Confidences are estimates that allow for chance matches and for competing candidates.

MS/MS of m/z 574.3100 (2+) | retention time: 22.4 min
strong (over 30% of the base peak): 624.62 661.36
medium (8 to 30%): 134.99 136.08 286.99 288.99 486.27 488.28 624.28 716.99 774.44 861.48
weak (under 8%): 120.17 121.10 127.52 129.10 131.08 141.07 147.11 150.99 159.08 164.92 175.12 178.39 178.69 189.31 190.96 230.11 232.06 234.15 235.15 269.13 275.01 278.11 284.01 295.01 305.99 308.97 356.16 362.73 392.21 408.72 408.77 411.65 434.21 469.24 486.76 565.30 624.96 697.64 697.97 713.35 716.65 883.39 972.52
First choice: GTQSLPTASASK
Conf.: highly likely
Mods: none; Elemental formula: C47H82N14O19; Calculated monoisotopic mass: 1146.5881 Da; Precursor error: +15.1 ppm; Measured neutral mass: 1146.605 Da
Identified fragments:
ion	m/z
y1-H2O	129.10
a2	131.08
b2-H2O	141.07
y1	147.11
b2	159.08
int. TQ	230.11
y2	234.15
b3-H2O	269.13
b4-H2O	356.16
y4	392.21
b5-H2O	469.24
y10-H2O²⁺	486.27
y10-NH3²⁺	486.76
prec-H2O²⁺	565.30
y7	661.36
y8	774.44
y9	861.48
y10-NH3	972.52

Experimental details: The sample was prepared from Homo sapiens. Proteins were subjected to digestion with trypsin. Precursors were fragmented using HCD.